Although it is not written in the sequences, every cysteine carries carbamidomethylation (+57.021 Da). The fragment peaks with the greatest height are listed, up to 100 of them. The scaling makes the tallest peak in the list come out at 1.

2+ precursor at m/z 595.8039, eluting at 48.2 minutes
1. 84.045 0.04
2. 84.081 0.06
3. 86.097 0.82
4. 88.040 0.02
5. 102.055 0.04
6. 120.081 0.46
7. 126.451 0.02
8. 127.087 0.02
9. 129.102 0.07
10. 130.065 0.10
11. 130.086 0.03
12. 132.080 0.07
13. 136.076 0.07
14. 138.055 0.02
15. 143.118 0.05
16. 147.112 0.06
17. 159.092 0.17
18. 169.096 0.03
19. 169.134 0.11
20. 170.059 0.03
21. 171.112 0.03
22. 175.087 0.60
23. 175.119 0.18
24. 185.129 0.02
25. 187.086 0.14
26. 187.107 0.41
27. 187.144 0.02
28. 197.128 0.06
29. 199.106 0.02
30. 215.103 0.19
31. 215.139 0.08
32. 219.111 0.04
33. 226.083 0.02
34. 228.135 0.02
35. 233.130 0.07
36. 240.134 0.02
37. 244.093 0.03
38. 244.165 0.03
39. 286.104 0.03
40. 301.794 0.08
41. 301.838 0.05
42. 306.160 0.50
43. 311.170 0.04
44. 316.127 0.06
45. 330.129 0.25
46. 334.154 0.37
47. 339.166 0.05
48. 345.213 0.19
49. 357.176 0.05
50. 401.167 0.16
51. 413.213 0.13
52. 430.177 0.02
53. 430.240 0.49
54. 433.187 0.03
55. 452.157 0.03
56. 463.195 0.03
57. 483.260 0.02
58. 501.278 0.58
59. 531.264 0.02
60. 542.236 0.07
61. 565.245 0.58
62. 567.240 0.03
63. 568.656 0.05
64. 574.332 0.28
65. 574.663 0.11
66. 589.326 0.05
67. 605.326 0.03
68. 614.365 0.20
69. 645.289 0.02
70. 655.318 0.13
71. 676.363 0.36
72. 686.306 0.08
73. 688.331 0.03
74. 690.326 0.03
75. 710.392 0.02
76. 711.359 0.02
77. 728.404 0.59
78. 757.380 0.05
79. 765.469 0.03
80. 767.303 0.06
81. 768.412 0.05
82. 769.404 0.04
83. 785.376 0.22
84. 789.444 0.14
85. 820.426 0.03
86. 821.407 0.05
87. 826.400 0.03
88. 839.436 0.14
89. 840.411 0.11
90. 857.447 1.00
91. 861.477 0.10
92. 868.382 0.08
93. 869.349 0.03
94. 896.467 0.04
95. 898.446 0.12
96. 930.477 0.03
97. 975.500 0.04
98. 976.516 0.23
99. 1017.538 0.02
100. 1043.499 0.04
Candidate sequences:
#1 FWENLAPASR	confident
Chemical formula: C55H79N15O15 | Calculated monoisotopic mass: 1189.5880 Da | Share of listed intensity explained: 47% | Cleavages seen: 6 of 9 | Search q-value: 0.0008 | Protein: Superoxide dismutase (SMACR_05700, A0A8S8ZSY2) | Location: 109-118 | Taxon: Sordaria macrospora | Residues whose order the peaks leave open: F1-W2, P7-S9
Labelled peaks: 84.05 [immonium E-H2O]; 86.10 [immonium L/I]; 102.06 [immonium E]; 120.08 [immonium F]; 159.09 [immonium W]; 169.10 [int AP]; 175.12 [y1]; 185.13 [int LA]; 226.08 [int EN-H2O]; 228.14 [int NL]; 240.13 [int APA]; 244.09 [int EN]; 306.16 [a2]; 316.13 [int WE]; 334.15 [b2]; 339.17 [int ENL-H2O]; 357.18 [int ENL]; 413.21 [y4-NH3]; 430.24 [y4]; 463.20 [b3]; 501.28 [y5]; 614.37 [y6]; 690.33 [b5]; 710.39 [y7-H2O]; 728.40 [y7]; 839.44 [y8-H2O]; 857.45 [y8]

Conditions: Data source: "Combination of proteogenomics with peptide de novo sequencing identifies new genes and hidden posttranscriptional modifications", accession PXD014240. This one is from Sordaria macrospora. The sample: strain: R19027 (wild type); genotype: wild type; genome: PRJNA391581; material: mycelium; time: 7 days; medium: BMM liquid medium; method: trypsin digestion, pH 8. Proteins were proteolysed with trypsin.